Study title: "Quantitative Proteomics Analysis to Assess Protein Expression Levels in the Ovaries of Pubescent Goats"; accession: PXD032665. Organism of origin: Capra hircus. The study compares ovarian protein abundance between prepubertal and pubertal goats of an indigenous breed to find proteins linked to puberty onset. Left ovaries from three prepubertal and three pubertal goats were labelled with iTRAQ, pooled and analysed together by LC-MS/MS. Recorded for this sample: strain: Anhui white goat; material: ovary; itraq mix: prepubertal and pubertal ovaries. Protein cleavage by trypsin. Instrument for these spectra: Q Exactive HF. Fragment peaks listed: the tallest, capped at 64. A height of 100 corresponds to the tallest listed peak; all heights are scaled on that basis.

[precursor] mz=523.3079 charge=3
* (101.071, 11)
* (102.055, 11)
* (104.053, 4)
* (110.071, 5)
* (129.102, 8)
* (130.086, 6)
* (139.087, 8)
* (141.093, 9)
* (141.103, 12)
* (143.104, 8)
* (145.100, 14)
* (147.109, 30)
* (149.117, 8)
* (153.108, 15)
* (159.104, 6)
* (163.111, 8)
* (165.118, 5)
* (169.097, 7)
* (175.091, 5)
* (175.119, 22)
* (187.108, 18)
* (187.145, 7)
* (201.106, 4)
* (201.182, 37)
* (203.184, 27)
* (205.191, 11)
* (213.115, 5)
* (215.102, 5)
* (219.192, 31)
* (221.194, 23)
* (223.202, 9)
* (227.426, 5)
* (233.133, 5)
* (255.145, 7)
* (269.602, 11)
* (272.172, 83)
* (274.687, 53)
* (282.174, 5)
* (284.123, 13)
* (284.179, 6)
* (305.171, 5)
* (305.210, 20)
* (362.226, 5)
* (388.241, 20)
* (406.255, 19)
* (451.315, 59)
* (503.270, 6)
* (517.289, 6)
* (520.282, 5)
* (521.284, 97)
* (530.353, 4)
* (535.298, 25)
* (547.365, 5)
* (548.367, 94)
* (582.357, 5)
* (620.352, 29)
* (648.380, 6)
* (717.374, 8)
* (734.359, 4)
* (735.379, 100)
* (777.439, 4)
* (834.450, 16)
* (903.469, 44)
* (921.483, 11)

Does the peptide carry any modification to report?
Yes. Present: an iTRAQ 8-plex tag on the N-terminus and an iTRAQ 8-plex tag on K9.

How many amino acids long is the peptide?
Residue count: 9.

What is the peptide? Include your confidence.
- [+304.2054]-TDVDVSVPK[+304.2054] (99%)

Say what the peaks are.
[(451.315, "y1"), (548.367, "y2"), (274.687, "y2++"), (406.255, "b1"), (521.284, "b2"), (620.352, "b3"), (735.379, "b4"), (834.450, "b5"), (921.483, "b6"), (530.353, "y2-H2O"), (503.270, "b2-H2O"), (717.374, "b4-H2O"), (903.469, "b6-H2O"), (169.097, "internal VS-H2O"), (187.108, "internal VS"), (215.102, "internal DV"), (305.210, "intact tag")]

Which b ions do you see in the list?
b1, b2, b3, b4, b5 and b6.

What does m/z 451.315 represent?
m/z 451.315 is identified as y1, representing the last residue (K), charge 1+.

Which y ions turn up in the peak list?
y1 and y2.

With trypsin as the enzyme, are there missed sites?
Missed cleavages: none.